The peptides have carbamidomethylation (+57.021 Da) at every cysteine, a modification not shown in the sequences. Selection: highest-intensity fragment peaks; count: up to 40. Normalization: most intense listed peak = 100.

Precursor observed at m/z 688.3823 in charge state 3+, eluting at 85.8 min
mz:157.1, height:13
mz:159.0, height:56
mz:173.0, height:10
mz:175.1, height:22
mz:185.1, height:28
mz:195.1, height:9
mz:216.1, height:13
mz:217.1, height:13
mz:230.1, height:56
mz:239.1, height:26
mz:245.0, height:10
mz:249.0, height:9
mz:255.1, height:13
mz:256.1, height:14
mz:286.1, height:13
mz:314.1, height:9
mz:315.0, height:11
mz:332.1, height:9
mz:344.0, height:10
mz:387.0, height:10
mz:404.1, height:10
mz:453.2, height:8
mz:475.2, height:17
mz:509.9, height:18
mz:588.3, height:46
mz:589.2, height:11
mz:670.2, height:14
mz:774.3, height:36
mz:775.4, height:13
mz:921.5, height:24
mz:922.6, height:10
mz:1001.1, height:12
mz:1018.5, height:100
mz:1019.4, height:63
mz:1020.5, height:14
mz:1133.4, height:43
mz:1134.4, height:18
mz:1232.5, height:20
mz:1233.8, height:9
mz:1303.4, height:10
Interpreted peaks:
ion	m/z
y1-H2O	157.1
b2	159.0
y1	175.1
b3	230.1
y2-NH3	286.1
a4	315.0
y6²⁺	344.0
y3-NH3	387.0
y3	404.1
y4	475.2
y9²⁺	509.9
y5	588.3
y5 isotope	589.2
y7	774.3
y7 isotope	775.4
y8	921.5
y8 isotope	922.6
y9	1018.5
y9 isotope	1019.4
y10	1133.4
y10 isotope	1134.4
y11	1232.5
y12	1303.4
Ranked matches:
1) TGAINTTTAVN[Deamidated]PFSVLATKR, 95%
Mods: deamidation on N11; Matched intensity: 74%; Backbone bonds with an ion: 13 of 19; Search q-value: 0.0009; Precursor neutral mass: 2062.125 Da; Stretches of unproven order: T1-G2, I4-T8, T18-K19

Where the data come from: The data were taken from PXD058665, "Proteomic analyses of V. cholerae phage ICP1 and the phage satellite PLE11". Species in the dataset: Vibrio cholerae O1 biovar El Tor str. N16961 and Vibrio phage ICP1_2006_E. Conditions of this sample: strain: ICP1_2006_Dha_E deltaCRISPR deltacas2-3; material: purified ICP1 virions; genotype: PLE-negative host; treatment: infection with ICP1_2006_Dha_E deltaCRISPR deltacas2-3 at MOI 2.5. Digestion enzyme: trypsin. Note that the data were acquired on Orbitrap Fusion Lumos with HCD fragmentation. Expect fragment mass errors of up to 0.5 m/z.